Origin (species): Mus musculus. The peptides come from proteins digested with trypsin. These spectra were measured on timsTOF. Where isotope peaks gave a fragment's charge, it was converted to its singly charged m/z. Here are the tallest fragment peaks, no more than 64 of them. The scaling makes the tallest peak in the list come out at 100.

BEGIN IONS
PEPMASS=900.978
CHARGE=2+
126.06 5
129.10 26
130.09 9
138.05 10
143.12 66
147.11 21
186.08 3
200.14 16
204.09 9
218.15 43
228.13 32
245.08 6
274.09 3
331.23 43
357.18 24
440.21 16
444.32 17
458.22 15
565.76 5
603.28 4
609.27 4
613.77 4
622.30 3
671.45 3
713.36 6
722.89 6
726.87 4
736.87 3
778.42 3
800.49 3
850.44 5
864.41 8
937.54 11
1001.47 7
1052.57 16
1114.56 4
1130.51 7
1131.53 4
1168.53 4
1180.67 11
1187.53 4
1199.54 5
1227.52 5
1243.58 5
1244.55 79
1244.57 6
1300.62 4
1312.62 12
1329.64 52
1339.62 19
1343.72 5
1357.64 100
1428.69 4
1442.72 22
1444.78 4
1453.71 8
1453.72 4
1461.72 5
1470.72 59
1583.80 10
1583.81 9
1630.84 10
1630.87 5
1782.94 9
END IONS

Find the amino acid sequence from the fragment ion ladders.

The 2+ precursor at m/z 900.978 corresponds to a neutral mass of 1799.941 Da.

Start at 19.018 (water plus a proton) and follow the y series from the C-terminus:
y1 147.11: +128.09 = K
y2 218.15: +71.04 = A
y3 331.23: +113.08 = L/I
y4 444.32: +113.09 = L/I
y6 671.45: +227.13 = a gap consistent with A + R, or L/I + N, or Q + V
y7 800.49: +129.04 = E
y8 937.54: +137.05 = H
y9 1052.57: +115.03 = D
y10 1180.67: +128.10 = K
y11 1343.72: +163.05 = Y
y12 1444.78: +101.06 = T
y ion 1630.84: +186.06 = a gap consistent with W, or A + D, or E + G
Last y ion to whole peptide (MH+): 170.11 = L/I with the terminal +57.02

From the N-terminus, the b series, with one proton (1.007) as its origin:
b2 228.13: +227.12 = a gap consistent with A + R, or L/I + N, or Q + V
b3 357.18: +129.05 = E
b4 458.22: +101.04 = T
b ion 864.41: +406.19 = an open gap
b ion 1001.47: +137.06 = H
b ion 1130.51: +129.04 = E
b ion 1244.55: +114.04 = N
b ion 1357.64: +113.09 = L/I
b ion 1470.72: +113.08 = L/I
b ion 1583.80: +113.08 = L/I
Delta (MH+ - H2O - last b): 199.14 = a gap consistent with A + K

The complement of y 1630.84 lies 57.01 from b 228.13: G

Match: (cam)-LGETYKDHENIIIAK, calculated mass 1799.942 Da. These steps cannot tell L from I.

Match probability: 90%
Marked peaks: {"y1-H2O": 129.10, "y1-NH3": 130.09, "a1": 143.12, "y1": 147.11, "a2": 200.14, "y2": 218.15, "b2": 228.13, "y3": 331.23, "b3": 357.18, "b4-H2O": 440.21, "y4": 444.32, "b4": 458.22, "b9^2+": 565.76, "b5-H2O": 603.28, "b10-H2O^2+": 613.77, "y6": 671.45, "y12^2+": 722.89, "b12-H2O^2+": 726.87, "y7": 800.49, "b7": 864.41, "y8": 937.54, "b8": 1001.47, "y9": 1052.57, "b9": 1130.51, "y10": 1180.67, "b10-NH3": 1227.52, "b10": 1244.55, "a11": 1329.64, "b11-H2O": 1339.62, "y11": 1343.72, "b11": 1357.64, "a12": 1442.72, "y12": 1444.78, "b12-NH3": 1453.71, "b12": 1470.72, "b13": 1583.80, "y14": 1630.84}